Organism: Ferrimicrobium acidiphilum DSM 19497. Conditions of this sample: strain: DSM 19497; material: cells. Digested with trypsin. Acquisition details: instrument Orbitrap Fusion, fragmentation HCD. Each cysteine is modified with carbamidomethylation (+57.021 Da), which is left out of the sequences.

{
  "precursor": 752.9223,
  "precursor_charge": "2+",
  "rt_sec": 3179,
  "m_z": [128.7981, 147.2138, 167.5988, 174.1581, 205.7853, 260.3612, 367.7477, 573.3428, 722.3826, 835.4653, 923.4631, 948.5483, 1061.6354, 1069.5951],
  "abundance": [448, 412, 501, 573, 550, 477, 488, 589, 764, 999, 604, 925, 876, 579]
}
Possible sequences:
#1 GDGTLLLLFESAIR 0.90
PTMs: none
Elemental formula: C68H113N17O21
Calculated monoisotopic mass: 1503.8297 Da
Explained intensity: 41%
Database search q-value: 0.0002
Organism: Ferrimicrobium acidiphilum
Measured neutral mass: 1503.830 Da
Residues the ladder does not order: G1-L5, F9-R14
Matched peaks: y6+ 722.3826, y7+ 835.4653, y8+ 948.5483, y9+ 1061.6354